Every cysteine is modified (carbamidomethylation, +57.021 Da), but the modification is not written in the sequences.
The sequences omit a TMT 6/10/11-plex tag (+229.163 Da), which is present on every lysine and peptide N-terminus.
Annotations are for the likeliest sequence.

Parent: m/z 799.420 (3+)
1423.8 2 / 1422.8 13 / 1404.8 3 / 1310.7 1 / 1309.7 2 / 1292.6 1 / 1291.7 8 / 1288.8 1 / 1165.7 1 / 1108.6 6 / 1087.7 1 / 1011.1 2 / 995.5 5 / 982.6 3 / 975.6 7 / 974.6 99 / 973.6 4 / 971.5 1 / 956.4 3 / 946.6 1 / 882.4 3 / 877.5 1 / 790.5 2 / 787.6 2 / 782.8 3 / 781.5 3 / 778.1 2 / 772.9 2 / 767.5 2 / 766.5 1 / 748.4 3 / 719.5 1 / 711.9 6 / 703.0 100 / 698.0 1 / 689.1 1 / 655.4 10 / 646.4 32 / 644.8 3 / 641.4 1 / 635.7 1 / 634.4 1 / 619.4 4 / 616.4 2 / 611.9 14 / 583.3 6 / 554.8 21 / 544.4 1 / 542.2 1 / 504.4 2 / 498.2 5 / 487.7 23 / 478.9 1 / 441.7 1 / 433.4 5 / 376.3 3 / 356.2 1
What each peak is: 376.3 y1 | 433.4 y2 | 487.7 y7++ | 504.4 y3 | 554.8 b7++ | 583.3 b8++ | 611.9 b9++ | 619.4 y4 | 644.8 y11++ | 646.4 b10-H2O++ | 655.4 b10++ | 703.0 b11-H2O++ | 711.9 b11++ | 748.4 y5 | 882.4 b5 | 973.6 b16-H2O++ | 974.6 y7 | 975.6 y7 isotope | 982.6 b16++ | 995.5 b6 | 1108.6 b7 | 1165.7 b8 | 1291.7 b10-H2O | 1292.6 b10-H2O isotope | 1309.7 b10 | 1310.7 b10 isotope | 1404.8 b11-H2O | 1422.8 b11 | 1423.8 b11 isotope
What it could be:
#1 ECSIYLIGGSIPEEDAGK (confidence 0.99)
Theoretical neutral mass: 2395.2347 Da
Matched intensity: 89%
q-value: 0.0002
Organism: Homo sapiens

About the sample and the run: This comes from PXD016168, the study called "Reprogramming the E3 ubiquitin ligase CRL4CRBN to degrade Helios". This one is from Homo sapiens. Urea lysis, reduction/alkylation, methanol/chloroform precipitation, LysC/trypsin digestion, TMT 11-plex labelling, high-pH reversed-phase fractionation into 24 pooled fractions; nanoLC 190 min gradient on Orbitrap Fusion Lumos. Sample conditions: run type: fraction series; strain: Jurkat; material: cells; health: T-cell acute lymphoblastic leukemia cell line; time: 4 hours; tmt channels: vehicle (DMSO) x3, ALV1 1 µM, ALV2 1 µM; fraction: 9. The protein sample was treated with trypsin for digestion. Instrument: Orbitrap Fusion Lumos; fragmentation: CID. Fragment m/z values are accurate only to about 0.5.